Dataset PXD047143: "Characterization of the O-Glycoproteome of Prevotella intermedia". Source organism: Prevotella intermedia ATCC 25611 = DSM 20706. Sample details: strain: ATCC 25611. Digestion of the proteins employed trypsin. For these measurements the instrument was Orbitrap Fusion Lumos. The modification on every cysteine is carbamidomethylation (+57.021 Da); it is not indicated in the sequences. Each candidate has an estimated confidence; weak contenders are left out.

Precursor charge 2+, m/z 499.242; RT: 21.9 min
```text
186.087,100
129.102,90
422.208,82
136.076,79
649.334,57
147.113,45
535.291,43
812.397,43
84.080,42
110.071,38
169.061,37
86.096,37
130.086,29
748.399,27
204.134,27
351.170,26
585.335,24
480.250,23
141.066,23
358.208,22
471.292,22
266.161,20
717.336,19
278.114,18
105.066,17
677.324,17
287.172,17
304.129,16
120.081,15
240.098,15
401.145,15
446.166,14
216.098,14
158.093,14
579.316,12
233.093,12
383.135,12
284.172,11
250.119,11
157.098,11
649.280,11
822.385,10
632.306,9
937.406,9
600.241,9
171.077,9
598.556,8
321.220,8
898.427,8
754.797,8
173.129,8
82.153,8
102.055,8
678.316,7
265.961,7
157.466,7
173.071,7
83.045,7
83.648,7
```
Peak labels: K-NH3 immonium at 84.080, L/I immonium at 86.096, y1-H2O at 129.102, y1-NH3 at 130.086, Y immonium at 136.076, y1 at 147.113, a2 at 158.093, b2-NH3 at 169.061, b2 at 186.087, y2 at 204.134, NY-CO internal at 250.119, NY internal at 278.114, y3-CH4SO at 287.172, y3 at 351.170, y4-CH4SO at 358.208, y4 at 422.208, b4-NH3 at 446.166, y5-CH4SO at 471.292, y5 at 535.291, y6-CH4SO at 585.335, y6-NH3 at 632.306, y6 at 649.334, y7-CH4SO at 748.399, y7 at 812.397
Proposed peptide: ANYNIAM(ox)GK (secure)
Modified residues: oxidation on M7
Molecular formula: C42H68N12O14S
Calculated monoisotopic mass: 996.4699 Da
Backbone bonds with an ion: 7 of 8
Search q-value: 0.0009
Precursor neutral mass: 996.469 Da
Termini: one end was not made by the enzyme
Residues the ladder does not order: A1-N2